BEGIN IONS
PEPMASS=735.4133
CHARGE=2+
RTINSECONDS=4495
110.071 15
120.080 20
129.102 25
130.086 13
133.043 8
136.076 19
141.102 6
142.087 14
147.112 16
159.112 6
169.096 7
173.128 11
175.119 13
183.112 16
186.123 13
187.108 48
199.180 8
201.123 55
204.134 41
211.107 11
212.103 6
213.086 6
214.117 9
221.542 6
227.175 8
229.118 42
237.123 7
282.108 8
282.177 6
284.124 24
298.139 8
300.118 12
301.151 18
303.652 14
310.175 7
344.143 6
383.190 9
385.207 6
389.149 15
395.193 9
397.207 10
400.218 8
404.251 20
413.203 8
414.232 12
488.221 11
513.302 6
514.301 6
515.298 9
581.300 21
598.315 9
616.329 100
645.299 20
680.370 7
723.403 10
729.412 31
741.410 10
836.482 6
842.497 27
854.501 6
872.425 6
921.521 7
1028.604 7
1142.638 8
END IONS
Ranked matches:
#1 EVVNK[Carboxymethyl]LIPDSIGK [75%]
#2 another sequence or form [25%]
Precursor neutral mass: 1468.812 Da
Peak labels:
ion	m/z
y1	147.112
y2	204.134
y4	404.251
y6	616.329
y7	729.412
y8	842.497
y9	1028.604
y10	1142.638
b2	229.118
b6	741.410
b7	854.501
y1-H2O	129.102
y1-NH3	130.086
y2-H2O	186.123
y2-NH3	187.108
y6-H2O	598.315
b2-H2O	211.107
b3-H2O	310.175
b6-H2O	723.403
b7-H2O	836.482
a2	201.123
internal-LI-CO	199.180
internal-PD	213.086
internal-VN	214.117
internal-LI	227.175
internal-PDS-H2O	282.108
internal-PDS	300.118
internal-NK[Carboxymethyl]	301.151
internal-VNK[Carboxymethyl]	400.218
internal-IPDS	413.203
internal-NK[Carboxymethyl]L	414.232
internal-VNK[Carboxymethyl]L	513.302

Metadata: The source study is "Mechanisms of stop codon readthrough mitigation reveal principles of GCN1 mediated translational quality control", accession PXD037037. The study covers Caenorhabditis elegans and Homo sapiens. Enzyme used for proteolysis: trypsin. Precursors were fragmented using HCD; instrument: Q Exactive HF.